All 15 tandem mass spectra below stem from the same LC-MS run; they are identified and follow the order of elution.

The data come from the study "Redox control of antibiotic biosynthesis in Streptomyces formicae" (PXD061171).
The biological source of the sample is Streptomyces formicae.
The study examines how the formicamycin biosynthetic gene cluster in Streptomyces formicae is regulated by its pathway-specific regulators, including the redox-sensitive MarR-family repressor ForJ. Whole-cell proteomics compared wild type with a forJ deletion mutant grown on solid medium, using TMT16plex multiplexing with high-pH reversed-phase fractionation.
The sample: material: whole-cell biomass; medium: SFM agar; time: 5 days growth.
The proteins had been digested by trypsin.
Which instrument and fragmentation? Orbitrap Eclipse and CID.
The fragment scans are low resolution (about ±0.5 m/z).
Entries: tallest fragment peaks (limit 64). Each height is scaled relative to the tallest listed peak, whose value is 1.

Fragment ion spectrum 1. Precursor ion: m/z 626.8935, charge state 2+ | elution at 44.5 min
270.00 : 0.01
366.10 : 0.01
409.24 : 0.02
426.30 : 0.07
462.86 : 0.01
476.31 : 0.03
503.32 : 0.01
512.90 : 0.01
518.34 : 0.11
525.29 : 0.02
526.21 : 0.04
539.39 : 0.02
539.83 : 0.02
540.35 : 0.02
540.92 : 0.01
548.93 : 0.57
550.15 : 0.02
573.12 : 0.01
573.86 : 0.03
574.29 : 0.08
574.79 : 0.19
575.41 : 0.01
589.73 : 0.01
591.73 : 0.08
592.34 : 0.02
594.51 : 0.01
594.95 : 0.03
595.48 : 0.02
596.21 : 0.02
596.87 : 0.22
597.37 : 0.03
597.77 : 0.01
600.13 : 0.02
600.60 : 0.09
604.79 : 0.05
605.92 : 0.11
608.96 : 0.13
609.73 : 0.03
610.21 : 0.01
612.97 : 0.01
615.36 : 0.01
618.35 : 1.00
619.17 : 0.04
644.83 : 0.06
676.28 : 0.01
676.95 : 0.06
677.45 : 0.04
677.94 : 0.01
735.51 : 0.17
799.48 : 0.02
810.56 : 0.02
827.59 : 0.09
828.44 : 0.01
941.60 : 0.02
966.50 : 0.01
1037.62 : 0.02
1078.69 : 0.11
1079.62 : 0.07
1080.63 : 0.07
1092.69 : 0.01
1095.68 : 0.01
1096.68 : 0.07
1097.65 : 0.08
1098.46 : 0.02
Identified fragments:
y4	426.30
y7	735.51
b2	518.34
b5	827.59
b8	1078.69
y4-NH3	409.24
b3-H2O	597.37
precursor-H2O²⁺	618.35
b5 iso1	828.44
b8 iso1	1079.62
Interpretation: (+304.21)-GRPVLPPGR (confidence 0.98)

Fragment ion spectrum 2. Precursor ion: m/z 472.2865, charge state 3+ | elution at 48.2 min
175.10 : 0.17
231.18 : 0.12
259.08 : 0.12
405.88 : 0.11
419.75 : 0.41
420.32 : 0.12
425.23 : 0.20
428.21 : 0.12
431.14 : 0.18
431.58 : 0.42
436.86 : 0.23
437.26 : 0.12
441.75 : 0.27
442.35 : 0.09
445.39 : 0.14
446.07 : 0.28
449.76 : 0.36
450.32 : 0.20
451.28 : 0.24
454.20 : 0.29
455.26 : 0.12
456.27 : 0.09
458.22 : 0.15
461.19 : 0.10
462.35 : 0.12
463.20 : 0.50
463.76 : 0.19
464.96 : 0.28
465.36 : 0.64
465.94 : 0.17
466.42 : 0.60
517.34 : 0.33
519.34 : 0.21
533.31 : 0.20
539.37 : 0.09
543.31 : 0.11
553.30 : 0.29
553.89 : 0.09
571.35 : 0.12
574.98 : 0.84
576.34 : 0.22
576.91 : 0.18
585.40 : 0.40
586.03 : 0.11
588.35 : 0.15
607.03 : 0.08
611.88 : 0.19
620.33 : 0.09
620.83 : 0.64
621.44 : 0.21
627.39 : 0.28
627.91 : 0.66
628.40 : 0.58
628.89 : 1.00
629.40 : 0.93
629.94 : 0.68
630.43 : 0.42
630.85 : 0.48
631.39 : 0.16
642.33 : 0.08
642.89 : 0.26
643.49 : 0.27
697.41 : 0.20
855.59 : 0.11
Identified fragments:
y1	175.10
y4	420.32
y5	517.34
y5²⁺	259.08
y6	588.35
y9	855.59
y9²⁺	428.21
b1	461.19
b1²⁺	231.18
b6²⁺	449.76
b9²⁺	585.40
b10²⁺	620.83
b2-NH3	543.31
b4-NH3	697.41
a3	629.40
Interpretation: (+304.21)-RVPGLAPSSAR (confidence 0.99)

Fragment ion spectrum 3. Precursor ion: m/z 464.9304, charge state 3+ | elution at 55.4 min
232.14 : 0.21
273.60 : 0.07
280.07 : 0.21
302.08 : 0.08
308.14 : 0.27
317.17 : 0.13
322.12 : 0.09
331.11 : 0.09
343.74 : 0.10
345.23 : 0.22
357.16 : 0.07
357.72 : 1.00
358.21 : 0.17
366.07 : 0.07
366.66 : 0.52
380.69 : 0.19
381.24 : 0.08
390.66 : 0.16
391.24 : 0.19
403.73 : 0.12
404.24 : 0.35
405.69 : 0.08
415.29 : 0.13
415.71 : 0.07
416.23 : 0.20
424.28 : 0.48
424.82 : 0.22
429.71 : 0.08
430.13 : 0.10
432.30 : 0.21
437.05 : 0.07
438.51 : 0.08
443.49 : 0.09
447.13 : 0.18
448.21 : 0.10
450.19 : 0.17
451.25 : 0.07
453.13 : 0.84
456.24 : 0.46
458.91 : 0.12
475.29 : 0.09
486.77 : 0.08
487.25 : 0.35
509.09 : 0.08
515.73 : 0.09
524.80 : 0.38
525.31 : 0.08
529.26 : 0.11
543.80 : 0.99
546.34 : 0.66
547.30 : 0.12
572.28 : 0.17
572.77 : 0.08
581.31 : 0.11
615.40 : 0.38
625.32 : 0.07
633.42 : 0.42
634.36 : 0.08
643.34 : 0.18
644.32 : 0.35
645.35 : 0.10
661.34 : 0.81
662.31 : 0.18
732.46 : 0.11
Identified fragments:
y2	232.14
y3	345.23
y4	432.30
y6	661.34
y6²⁺	331.11
y7²⁺	380.69
b1	404.24
b2	475.29
b4	633.42
b5	732.46
b5²⁺	366.66
b8²⁺	524.80
b9²⁺	581.31
b4-H2O	615.40
b5-H2O²⁺	357.72
y8²⁺ or b6²⁺	424.28
y5 or b3	546.34
b4 iso1	634.36
y6 iso1	662.31
Interpretation: (+304.21)-VAASVDNSLGR (confidence 0.99)

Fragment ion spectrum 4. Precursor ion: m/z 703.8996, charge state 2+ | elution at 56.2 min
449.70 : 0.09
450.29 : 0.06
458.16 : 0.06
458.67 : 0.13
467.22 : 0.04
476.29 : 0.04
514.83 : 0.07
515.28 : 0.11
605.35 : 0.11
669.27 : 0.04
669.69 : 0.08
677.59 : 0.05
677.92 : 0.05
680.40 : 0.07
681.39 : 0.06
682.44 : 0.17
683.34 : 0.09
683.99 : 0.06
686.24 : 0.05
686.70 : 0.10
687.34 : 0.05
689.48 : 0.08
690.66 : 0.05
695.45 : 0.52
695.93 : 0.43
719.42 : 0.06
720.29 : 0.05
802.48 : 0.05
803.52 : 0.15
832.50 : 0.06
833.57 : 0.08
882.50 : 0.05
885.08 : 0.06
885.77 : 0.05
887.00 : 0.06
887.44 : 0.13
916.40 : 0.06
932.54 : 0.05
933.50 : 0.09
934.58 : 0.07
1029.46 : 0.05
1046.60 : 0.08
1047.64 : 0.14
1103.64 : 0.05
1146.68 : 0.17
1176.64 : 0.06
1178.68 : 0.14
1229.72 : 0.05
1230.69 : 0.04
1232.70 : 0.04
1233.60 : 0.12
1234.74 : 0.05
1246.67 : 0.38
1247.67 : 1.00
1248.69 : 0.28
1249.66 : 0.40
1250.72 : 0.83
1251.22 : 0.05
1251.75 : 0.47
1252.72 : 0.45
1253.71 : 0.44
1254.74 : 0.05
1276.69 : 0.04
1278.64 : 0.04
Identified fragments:
y7	802.48
b2	476.29
b3	605.35
b4	719.42
b5	832.50
b6	933.50
b7	1046.60
b9	1232.70
b2-H2O	458.16
b6-NH3	916.40
b7-NH3	1029.46
Interpretation: (+304.21)-GNENLTLVSR (confidence 0.90)

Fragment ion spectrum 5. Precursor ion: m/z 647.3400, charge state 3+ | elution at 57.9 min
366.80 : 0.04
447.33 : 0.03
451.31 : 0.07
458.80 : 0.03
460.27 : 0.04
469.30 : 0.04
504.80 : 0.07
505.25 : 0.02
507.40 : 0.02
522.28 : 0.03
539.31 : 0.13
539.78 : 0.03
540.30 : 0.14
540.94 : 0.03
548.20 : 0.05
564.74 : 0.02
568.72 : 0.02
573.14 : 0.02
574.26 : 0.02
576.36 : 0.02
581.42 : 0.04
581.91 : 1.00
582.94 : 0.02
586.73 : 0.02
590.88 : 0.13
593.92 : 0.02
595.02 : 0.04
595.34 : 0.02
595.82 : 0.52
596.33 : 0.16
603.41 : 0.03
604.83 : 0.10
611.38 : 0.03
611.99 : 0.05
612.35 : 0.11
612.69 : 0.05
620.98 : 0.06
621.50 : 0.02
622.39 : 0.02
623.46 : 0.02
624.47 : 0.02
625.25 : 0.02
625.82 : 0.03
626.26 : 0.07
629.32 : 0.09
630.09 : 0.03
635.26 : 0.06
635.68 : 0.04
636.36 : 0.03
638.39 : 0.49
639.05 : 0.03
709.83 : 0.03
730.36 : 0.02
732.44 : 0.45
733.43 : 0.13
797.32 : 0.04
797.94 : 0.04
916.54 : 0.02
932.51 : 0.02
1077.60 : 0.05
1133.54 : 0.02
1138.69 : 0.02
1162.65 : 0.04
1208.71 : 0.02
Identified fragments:
y3	451.31
y4	522.28
y5	635.26
y6	732.44
y8	932.51
y11²⁺	581.42
b2	507.40
b10	1208.71
b10²⁺	604.83
b9-H2O²⁺	539.31
b10-H2O²⁺	595.82
y6 iso1	733.43
Interpretation: (+304.21)-TTGNTSAASIPLAM(+15.99)ER (confidence 0.90)

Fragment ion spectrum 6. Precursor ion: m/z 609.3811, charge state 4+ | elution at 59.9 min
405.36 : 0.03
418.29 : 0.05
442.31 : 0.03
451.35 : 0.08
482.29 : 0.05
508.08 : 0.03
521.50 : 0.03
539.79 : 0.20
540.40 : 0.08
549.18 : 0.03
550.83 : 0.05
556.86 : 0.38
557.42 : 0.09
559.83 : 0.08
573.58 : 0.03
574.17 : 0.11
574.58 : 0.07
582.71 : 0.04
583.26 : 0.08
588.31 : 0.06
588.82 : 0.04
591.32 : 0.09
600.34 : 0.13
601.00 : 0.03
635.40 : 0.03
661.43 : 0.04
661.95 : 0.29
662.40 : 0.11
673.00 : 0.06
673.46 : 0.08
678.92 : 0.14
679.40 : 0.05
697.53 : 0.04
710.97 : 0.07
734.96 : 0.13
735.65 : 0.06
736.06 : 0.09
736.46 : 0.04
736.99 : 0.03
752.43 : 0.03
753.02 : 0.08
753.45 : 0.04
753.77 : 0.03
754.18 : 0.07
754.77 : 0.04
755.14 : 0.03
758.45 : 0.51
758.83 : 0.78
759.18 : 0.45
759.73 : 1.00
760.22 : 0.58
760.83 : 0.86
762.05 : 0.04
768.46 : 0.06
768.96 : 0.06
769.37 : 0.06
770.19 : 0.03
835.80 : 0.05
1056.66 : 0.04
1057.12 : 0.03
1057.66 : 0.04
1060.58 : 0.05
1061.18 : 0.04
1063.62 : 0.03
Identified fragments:
y1	451.35
y5²⁺	556.86
y7²⁺	678.92
b1	418.29
b4²⁺	539.79
b6²⁺	661.95
Interpretation: (+304.21)-LLK(+304.21)DEDAGTK(+304.21)K(+304.21) (confidence 0.90)

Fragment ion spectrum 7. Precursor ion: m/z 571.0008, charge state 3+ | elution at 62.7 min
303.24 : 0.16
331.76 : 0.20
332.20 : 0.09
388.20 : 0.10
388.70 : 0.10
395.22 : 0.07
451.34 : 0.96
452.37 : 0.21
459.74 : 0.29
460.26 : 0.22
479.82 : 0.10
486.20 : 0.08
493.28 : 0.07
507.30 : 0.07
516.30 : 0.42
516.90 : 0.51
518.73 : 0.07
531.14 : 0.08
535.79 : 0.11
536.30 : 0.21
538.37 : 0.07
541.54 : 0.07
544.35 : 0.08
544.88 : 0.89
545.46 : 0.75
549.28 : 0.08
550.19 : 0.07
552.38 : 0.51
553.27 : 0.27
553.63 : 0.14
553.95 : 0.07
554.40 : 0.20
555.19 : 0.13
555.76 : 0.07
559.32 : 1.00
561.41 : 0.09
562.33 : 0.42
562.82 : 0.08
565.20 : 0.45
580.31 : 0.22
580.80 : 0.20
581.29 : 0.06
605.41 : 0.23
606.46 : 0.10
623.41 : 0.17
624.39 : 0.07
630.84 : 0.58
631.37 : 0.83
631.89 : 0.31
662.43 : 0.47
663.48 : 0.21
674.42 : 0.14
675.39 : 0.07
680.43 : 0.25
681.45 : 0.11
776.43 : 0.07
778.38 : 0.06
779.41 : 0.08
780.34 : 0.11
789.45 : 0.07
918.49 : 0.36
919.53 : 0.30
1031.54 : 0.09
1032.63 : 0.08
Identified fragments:
y1	451.34
y2	552.38
y3	623.41
y4	680.43
b2	561.41
b3	674.42
b4	789.45
b5	918.49
b5²⁺	459.74
b6	1031.54
b6²⁺	516.30
b7²⁺	544.88
b8²⁺	580.31
b9²⁺	630.84
y3-H2O	605.41
y5-NH3	776.43
b2-NH3	544.35
b6-H2O²⁺	507.30
b7-H2O²⁺	535.79
precursor-H2O³⁺	565.20
y1 iso1	452.37
y3-H2O iso1	606.46
y3 iso1	624.39
b3 iso1	675.39
y4 iso1	681.45
Interpretation: (+304.21)-QQLDELGATK(+304.21) (confidence 0.99)

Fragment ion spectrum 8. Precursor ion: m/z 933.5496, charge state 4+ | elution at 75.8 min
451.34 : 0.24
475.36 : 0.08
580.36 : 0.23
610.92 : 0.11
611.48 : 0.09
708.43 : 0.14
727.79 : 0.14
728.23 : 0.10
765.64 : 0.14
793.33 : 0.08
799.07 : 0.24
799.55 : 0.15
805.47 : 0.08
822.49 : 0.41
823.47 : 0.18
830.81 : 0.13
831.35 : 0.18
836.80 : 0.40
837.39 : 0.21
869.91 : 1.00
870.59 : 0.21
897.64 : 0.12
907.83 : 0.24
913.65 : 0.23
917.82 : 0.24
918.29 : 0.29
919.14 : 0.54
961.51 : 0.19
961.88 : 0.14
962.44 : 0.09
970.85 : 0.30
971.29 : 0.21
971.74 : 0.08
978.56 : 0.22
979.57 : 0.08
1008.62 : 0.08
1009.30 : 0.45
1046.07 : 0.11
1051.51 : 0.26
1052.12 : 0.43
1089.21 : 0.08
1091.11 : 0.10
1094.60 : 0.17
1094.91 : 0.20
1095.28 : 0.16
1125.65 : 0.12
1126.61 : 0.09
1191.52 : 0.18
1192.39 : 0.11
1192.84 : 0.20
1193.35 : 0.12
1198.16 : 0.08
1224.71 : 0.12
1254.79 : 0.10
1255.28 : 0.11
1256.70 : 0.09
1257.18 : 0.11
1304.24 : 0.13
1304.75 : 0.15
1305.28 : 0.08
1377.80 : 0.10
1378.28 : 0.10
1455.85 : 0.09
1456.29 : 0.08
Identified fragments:
y1	451.34
y2	580.36
y3	708.43
y4	822.49
y6	978.56
y7	1125.65
y8	1224.71
b3²⁺	475.36
b6²⁺	610.92
b15³⁺	836.80
b16³⁺	869.91
b17²⁺	1377.80
b19²⁺	1455.85
b20³⁺	1008.62
y6-NH3	961.51
a6	1192.84
y4 iso1	823.47
y6 iso1	979.57
y7 iso1	1126.61
Interpretation: (+304.21)-K(+304.21)VLISAPAK(+304.21)DEDITIVM(+15.99)GVNQEK(+304.21) (confidence 0.99)

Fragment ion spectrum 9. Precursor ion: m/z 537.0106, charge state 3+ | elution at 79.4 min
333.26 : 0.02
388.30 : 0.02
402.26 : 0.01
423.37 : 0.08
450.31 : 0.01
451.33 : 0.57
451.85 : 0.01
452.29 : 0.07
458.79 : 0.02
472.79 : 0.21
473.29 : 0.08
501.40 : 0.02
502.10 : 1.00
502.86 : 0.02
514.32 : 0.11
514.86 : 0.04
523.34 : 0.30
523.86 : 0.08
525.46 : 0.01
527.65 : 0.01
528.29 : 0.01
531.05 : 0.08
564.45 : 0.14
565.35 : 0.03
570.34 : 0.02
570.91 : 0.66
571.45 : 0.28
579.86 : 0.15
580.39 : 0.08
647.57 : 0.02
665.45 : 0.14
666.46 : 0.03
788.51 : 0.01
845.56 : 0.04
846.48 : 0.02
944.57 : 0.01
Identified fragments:
y1	451.33
y2	564.45
y3	665.45
b6	845.56
b6²⁺	423.37
b7²⁺	472.79
b8²⁺	523.34
b9²⁺	579.86
b8-H2O²⁺	514.32
b9-H2O²⁺	570.91
precursor-H2O³⁺	531.05
y2 iso1	565.35
y3 iso1	666.46
b6 iso1	846.48
Interpretation: (+304.21)-VLAEAGVTLK(+304.21) (confidence 0.99)

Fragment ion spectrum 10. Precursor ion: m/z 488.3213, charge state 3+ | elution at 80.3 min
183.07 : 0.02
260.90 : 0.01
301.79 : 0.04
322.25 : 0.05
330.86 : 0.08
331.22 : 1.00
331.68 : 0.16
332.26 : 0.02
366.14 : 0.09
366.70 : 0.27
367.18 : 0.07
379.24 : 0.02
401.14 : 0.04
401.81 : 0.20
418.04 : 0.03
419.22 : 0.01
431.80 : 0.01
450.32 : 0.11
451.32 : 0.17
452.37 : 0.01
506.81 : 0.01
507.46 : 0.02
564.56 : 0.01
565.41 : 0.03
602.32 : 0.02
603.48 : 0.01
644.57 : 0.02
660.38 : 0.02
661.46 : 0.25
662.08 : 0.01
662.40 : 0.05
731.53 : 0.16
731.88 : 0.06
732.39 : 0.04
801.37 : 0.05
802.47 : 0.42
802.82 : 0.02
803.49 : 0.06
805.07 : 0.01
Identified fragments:
y1	451.32
y3	661.46
y3²⁺	331.22
b4	731.53
b4²⁺	366.14
b5	802.47
b5²⁺	401.81
b6²⁺	450.32
y1 iso1	452.37
Interpretation: (+304.21)-LALEAPLK(+304.21) (confidence 0.99)

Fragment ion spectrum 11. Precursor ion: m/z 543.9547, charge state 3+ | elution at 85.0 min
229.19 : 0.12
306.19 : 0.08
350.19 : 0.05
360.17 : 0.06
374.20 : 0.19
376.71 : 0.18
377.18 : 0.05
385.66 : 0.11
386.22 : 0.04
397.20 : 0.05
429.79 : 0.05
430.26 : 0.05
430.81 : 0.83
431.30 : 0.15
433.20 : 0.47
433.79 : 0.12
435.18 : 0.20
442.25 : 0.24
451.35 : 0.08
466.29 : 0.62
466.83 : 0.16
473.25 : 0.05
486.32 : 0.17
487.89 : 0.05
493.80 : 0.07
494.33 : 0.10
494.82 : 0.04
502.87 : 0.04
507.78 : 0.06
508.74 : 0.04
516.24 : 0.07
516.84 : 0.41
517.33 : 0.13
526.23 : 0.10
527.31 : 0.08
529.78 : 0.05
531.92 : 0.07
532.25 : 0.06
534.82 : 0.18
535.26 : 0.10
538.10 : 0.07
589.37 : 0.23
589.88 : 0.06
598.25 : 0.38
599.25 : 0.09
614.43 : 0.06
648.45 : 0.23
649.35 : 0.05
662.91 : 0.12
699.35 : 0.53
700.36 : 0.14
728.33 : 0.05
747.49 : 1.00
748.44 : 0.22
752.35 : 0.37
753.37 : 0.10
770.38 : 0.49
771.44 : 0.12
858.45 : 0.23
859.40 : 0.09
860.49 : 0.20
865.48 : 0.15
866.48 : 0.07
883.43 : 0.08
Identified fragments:
y2	306.19
y3	435.18
y4	598.25
y5	699.35
y5²⁺	350.19
y6	770.38
y6²⁺	385.66
y7	883.43
y7²⁺	442.25
b3	648.45
b4	747.49
b5	860.49
b5²⁺	430.81
b6²⁺	466.29
b7²⁺	516.84
b9²⁺	662.91
y6-H2O²⁺	376.71
y7-H2O	865.48
b7-H2O²⁺	507.78
b8-H2O²⁺	589.37
y4 iso1	599.25
b3 iso1	649.35
y5 iso1	700.36
b4 iso1	748.44
y6 iso1	771.44
Interpretation: (+304.21)-IDDVIATYEMR (confidence 0.99)

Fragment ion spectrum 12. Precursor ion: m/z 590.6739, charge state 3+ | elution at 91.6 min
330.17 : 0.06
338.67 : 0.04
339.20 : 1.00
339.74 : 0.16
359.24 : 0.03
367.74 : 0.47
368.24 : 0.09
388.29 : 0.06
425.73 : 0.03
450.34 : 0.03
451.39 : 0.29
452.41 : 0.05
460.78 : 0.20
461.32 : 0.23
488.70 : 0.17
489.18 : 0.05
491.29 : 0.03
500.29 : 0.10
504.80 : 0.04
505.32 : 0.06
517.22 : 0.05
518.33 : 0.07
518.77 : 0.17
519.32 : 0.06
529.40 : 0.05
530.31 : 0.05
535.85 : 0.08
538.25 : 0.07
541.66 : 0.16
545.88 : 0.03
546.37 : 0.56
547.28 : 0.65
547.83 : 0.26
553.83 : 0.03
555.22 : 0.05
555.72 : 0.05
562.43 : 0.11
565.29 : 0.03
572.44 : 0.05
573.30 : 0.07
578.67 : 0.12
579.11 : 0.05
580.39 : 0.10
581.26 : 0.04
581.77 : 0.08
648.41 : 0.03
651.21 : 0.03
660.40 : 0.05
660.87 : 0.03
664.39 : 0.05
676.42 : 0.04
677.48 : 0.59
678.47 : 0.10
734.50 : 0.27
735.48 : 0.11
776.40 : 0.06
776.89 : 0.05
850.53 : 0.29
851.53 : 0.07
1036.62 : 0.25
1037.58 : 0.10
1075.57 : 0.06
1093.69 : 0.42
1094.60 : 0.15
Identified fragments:
y1	451.39
y2	580.39
y3	677.48
y3²⁺	339.20
y4	734.50
y4²⁺	367.74
y5²⁺	460.78
y6²⁺	518.33
y7²⁺	553.83
b3	664.39
b5	850.53
b6	1036.62
b7	1093.69
b7²⁺	547.28
y2-H2O	562.43
y2 iso1	581.26
y3 iso1	678.47
b5 iso1	851.53
b6 iso1	1037.58
b7 iso1	1094.60
Interpretation: (+304.21)-FLVADWGPEK(+304.21) (confidence 0.99)

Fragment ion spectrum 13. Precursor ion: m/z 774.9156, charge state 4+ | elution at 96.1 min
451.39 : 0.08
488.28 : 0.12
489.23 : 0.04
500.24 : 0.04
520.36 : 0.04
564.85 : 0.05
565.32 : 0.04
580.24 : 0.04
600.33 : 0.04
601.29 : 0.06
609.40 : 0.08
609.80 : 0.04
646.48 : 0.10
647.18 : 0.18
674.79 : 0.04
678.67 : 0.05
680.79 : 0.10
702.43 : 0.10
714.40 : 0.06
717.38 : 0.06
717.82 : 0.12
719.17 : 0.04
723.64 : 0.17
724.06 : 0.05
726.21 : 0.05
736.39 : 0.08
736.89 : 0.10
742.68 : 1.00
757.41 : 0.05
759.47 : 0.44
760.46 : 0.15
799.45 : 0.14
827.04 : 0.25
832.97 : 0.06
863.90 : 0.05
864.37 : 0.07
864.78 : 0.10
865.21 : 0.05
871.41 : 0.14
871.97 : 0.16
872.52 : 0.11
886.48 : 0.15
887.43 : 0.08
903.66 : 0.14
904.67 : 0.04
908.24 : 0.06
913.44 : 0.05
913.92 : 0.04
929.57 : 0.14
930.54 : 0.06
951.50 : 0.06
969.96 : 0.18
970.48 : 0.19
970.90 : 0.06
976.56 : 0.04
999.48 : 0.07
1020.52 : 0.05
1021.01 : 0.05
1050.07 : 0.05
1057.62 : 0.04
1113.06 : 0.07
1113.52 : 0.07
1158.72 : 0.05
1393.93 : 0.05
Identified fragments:
y4	488.28
y5	601.29
y6	702.43
y7	759.47
y8	872.52
y9	929.57
y10	1057.62
y11	1158.72
y16²⁺	871.97
b3	714.40
b5	886.48
b6	999.48
b12²⁺	863.90
b13²⁺	913.44
b14²⁺	970.48
b14³⁺	647.18
b15²⁺	1020.52
b15³⁺	680.79
b16³⁺	723.64
b17²⁺	1113.06
b17³⁺	742.68
b19³⁺	799.45
y4 iso1	489.23
y7 iso1	760.46
b5 iso1	887.43
y9 iso1	930.54
Interpretation: (+304.21)-FFDGDIEQVPHHVITQGIGTILEAR (confidence 0.99)

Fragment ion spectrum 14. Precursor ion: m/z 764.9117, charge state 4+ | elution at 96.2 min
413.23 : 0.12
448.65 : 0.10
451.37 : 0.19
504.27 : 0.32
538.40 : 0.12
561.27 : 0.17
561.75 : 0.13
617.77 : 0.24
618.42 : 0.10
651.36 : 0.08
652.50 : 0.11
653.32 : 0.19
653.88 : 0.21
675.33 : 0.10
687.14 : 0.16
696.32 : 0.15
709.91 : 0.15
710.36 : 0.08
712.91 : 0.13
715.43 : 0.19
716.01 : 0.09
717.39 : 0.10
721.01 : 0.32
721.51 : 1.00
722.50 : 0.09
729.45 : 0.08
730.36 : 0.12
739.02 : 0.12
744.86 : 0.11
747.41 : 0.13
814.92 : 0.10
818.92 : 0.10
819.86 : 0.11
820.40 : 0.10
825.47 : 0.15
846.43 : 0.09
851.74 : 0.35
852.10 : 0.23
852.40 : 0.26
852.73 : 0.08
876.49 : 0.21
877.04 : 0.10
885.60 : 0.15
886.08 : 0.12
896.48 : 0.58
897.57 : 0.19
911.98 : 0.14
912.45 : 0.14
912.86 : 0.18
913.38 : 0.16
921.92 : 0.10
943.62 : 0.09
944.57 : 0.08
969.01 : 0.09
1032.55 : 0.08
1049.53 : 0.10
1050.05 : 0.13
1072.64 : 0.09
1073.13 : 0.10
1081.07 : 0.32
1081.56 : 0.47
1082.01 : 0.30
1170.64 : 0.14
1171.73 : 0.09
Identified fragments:
y4	504.27
y6	717.39
y7	846.43
y12²⁺	712.91
y14²⁺	819.86
y15²⁺	876.49
y20²⁺	1081.56
y20³⁺	721.51
b3	696.32
b4	825.47
b5	896.48
b14²⁺	852.40
b17²⁺	1049.53
b19²⁺	1170.64
y16²⁺ or b15-H2O²⁺	911.98
y19²⁺ or b7-H2O	1032.55
b5 iso1	897.57
Interpretation: (+304.21)-EVYEAPGAIALITAHQELENVTVER (confidence 0.99)

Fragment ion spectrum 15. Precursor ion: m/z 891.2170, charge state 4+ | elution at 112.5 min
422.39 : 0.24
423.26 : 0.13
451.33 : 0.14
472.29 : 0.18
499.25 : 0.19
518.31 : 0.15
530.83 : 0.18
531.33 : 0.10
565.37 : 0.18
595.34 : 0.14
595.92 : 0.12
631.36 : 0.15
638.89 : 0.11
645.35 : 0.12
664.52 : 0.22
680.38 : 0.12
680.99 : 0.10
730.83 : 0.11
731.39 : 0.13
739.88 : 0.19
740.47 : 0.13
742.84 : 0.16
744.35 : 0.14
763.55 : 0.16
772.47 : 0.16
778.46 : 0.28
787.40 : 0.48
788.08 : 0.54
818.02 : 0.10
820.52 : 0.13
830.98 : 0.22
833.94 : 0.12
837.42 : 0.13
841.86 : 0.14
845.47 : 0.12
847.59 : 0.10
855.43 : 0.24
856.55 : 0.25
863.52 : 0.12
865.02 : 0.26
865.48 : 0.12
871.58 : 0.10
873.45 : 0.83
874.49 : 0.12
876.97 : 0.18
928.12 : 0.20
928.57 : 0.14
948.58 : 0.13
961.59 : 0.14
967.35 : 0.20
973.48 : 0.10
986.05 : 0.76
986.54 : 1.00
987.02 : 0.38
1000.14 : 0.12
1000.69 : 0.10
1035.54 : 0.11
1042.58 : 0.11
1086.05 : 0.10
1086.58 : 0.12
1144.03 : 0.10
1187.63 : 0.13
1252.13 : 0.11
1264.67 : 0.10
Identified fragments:
y5	645.35
y6	744.35
y8	948.58
y9	1035.54
y18²⁺	986.05
y20²⁺	1086.05
b3	518.31
b7	961.59
y4-H2O	499.25
y7-H2O	873.45
y19²⁺ or b8-H2O	1042.58
y7-H2O iso1	874.49
Interpretation: (+304.21)-AAAWASVVESDSLPNAIQEAVISGFVQVDQR (confidence 0.90)